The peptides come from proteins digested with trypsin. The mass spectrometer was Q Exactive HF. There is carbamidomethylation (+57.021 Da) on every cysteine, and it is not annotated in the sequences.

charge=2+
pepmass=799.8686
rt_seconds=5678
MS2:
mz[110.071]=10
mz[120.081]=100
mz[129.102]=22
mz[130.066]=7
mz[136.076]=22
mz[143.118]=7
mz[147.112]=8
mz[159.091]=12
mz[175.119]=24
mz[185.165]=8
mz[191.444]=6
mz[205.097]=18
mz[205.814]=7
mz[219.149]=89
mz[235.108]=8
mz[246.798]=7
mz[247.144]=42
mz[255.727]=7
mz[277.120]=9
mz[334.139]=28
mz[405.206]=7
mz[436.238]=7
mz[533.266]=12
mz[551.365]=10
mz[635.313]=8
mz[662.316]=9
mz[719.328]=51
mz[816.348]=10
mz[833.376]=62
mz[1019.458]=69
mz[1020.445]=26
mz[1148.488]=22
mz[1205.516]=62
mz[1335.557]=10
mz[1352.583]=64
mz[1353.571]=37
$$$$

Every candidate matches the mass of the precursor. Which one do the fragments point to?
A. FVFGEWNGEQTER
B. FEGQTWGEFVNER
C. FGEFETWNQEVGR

A (FVFGEWNGEQTER). Matched b and y ions by option: 11 for A, 3 for B and 3 for C.

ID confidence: 0.99
Assigned peaks:
120.081,imm F
159.091,imm W
175.119,y1
205.097,int(FG)
219.149,a2
247.144,b2
334.139,int(FGE)
405.206,y3
533.266,y4
662.316,y5
719.328,y6
816.348,y7-NH3
833.376,y7
1019.458,y8
1148.488,y9
1205.516,y10
1335.557,y11-NH3
1352.583,y11